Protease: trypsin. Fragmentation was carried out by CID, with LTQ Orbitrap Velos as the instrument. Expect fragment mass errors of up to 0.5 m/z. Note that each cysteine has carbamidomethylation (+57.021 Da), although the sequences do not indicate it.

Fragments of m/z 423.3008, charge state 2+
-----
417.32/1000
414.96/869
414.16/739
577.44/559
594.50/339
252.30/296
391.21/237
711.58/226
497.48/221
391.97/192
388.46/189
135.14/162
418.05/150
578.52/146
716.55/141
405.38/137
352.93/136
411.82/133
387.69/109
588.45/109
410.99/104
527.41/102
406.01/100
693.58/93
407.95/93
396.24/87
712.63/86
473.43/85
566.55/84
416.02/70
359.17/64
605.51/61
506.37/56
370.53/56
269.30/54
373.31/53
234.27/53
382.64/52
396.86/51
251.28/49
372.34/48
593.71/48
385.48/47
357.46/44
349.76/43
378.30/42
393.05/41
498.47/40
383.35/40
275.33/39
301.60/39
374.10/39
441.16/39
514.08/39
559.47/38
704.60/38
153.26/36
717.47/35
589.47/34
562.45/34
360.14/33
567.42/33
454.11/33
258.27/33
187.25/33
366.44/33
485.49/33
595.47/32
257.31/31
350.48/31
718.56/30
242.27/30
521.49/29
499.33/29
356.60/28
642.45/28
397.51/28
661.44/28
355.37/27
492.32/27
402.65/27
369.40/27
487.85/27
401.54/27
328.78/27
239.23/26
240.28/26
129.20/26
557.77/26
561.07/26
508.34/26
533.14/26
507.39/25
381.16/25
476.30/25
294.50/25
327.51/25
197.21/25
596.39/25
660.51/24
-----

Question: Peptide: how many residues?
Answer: Its length is 7 residues.

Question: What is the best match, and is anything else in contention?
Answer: K[Label:13C(6)]K[Label:13C(6)]PVEVK[Label:13C(6)]
Certainty: confident

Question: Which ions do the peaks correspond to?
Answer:
y1-H2O: 135.14
y1: 153.26
y2-H2O: 234.27
b2-H2O: 251.28
y2 or b2-NH3: 252.30
b2: 269.30
b3: 366.44
precursor-H2O²⁺: 414.16
y5-H2O: 559.47
y5: 577.44
y5 13C: 578.52
b5: 594.50
b5 13C: 595.47
b6: 693.58
y6: 711.58
y6 13C: 712.63

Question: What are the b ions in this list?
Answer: b2, b3, b5 and b6.